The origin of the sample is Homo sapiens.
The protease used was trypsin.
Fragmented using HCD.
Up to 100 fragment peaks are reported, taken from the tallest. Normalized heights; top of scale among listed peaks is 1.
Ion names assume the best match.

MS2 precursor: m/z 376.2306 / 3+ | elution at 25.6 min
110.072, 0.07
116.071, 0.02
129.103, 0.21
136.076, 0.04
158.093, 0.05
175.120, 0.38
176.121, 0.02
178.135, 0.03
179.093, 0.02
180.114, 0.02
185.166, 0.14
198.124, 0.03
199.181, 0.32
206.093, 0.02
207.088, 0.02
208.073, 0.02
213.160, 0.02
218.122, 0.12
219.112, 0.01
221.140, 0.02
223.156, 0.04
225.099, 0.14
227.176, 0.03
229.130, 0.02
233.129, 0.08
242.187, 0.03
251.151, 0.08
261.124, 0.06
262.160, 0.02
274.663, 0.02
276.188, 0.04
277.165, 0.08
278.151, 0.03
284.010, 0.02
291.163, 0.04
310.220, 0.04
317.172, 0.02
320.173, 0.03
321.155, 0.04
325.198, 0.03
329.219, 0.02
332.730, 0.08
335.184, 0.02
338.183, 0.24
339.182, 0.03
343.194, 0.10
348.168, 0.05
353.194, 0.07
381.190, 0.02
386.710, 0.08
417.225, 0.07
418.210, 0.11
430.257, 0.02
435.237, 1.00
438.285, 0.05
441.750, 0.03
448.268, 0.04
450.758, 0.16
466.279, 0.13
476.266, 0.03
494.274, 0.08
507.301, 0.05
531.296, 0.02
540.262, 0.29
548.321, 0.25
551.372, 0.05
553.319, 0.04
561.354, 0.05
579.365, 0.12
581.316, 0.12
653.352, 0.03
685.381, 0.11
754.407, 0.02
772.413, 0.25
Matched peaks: y1 175.120 | y2 338.183 | y3 435.237 | y3++ 218.122 | y4 548.321 | y4++ 274.663 | y5 685.381 | y5++ 343.194 | y6 772.413 | y6++ 386.710 | y7++ 450.758 | y8++ 507.301 | b2 227.176 | b5 579.365 | y1-NH3 158.093 | y2-H2O 320.173 | y2-NH3 321.155 | y3-H2O 417.225 | y3-NH3 418.210 | y4-NH3 531.296 | y6-H2O 754.407 | y7-H2O++ 441.750 | b5-H2O 561.354 | a2 199.181 | a5 551.372 | SH-H2O internal 207.088 | HL-CO internal 223.156 | SH internal 225.099 | PY-CO internal 233.129 | IK internal 242.187 | HL internal 251.151 | PY internal 261.124 | IKS internal 329.219 | KSH-H2O internal 335.184 | KSH internal 353.194 | IKSH internal 466.279 | imm. H 110.072 | imm. Y 136.076 | y1 isotope 176.121
Hits:
  LIKSHLPYR (almost certain)
Elemental formula: C53H87N15O12; Share of listed intensity explained: 72%; Backbone bonds with an ion: 8 of 8